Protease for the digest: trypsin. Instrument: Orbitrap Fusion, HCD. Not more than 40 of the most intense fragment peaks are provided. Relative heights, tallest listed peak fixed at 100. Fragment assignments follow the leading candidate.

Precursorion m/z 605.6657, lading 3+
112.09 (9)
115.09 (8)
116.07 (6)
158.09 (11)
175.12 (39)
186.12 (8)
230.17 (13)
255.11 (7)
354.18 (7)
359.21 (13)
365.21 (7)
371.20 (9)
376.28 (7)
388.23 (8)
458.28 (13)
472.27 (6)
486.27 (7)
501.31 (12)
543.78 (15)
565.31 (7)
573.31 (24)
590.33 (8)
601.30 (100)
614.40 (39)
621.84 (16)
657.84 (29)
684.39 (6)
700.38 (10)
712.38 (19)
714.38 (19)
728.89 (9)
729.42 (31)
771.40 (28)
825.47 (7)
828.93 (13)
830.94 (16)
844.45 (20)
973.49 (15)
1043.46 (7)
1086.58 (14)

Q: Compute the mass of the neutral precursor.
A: 1813.975 Da, i.e. (m/z − 1.00728) × 3.

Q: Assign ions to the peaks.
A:
y1 +R 175.12
y3 +NV 388.23
y4 +L 501.31
y5 +L 614.40
y6 +D 729.42
y7 +D 844.45
y8 +E 973.49
y10++ +RL 621.84
y12++ +VD 728.89
b1 +(+229.16)-E 359.21
b2 +V 458.28
b3 +D 573.31
b4++ +R 365.21
b6++ +LE 486.27
b7++ +D 543.78
b8++ +D 601.30
b9++ +L 657.84
b10++ +L 714.38
b11++ +N 771.40
y1-NH3 158.09
y3-NH3 371.20
b4-NH3 712.38
b5-NH3 825.47
imm. R-NH3 112.09
cleaved tag 230.17

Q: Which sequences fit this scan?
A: (+229.16)-EVDRLEDDLLNVR - very high

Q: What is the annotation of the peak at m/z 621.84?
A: The signal at m/z 621.84 corresponds to y10++, namely the last 10 residues (RLEDDLLNVR), charge 2+.

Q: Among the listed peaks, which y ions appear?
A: y1, y3, y4, y5, y6, y7, y8, y10 and y12.

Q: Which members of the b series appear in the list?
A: b1, b2, b3, b4, b6, b7, b8, b9, b10 and b11.

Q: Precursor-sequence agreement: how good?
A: With a calculated m/z of 605.6652, the error comes to +0.9 ppm.